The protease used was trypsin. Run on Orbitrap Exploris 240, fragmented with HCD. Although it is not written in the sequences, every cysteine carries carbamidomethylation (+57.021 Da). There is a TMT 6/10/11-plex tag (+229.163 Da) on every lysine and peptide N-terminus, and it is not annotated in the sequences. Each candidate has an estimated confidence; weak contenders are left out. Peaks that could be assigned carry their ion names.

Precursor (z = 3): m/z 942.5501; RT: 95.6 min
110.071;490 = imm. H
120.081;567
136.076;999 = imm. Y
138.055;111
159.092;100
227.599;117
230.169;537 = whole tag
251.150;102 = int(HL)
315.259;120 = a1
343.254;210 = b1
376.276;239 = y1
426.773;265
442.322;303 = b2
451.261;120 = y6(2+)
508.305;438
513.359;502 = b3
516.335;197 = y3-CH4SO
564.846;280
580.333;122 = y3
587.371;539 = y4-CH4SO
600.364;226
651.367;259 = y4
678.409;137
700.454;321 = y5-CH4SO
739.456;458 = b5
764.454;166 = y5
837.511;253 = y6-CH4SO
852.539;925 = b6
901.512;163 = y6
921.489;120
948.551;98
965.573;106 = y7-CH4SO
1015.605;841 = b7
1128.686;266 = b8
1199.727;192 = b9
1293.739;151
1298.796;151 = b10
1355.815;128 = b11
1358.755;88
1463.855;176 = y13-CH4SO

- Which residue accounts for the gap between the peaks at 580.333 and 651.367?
  Gap: 71.034 | Match: alanine (A) | Residue mass: 71.037

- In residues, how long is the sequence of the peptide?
  It has 23 residues.

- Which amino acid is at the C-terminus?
  Lysine (K)

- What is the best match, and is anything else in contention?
  IVAPELYIAVGISGAIQHLAGM[Oxidation]K
Match confidence: very strong

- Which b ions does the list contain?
  b1, b2, b3, b5, b6, b7, b8, b9, b10 and b11.

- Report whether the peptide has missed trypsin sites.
  The peptide contains none.